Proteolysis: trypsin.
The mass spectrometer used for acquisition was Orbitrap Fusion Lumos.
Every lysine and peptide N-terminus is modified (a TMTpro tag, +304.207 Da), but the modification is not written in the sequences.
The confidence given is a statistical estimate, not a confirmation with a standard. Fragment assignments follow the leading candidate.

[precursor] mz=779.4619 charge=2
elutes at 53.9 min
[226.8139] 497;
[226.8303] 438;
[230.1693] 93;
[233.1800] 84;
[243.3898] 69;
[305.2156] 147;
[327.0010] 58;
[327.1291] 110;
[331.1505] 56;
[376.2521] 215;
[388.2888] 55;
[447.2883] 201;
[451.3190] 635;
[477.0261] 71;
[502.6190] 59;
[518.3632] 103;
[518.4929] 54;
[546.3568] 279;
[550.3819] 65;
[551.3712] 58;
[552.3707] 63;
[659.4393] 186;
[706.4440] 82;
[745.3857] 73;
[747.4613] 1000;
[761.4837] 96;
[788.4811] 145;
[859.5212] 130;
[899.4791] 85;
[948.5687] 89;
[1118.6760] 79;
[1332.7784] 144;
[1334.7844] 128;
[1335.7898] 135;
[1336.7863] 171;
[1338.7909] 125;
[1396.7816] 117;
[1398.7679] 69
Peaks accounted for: 747.4613 [p-CH4SO^2], 451.3190 [y1], 546.3568 [b3], 376.2521 [b1], 447.2883 [b2], 659.4393 [b4], 305.2156 [whole tag], 788.4811 [b5], 859.5212 [b6], 518.3632 [a3], 948.5687 [y6-CH4SO], 899.4791 [y5], 706.4440 [y4-CH4SO], 1118.6760 [y8-CH4SO], 552.3707 [y2]
Plausible peptides:
1. AAVIEAM[Oxidation]TK, probability 99%
Elemental formula: C56[13C]14H122N12[15N]4O20S | Calculated monoisotopic mass: 1556.9093 Da | Error: -0.0 ppm | Share of listed intensity explained: 55% | Cleavages seen: 8 of 8 | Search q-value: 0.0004 | Residues whose order the peaks leave open: none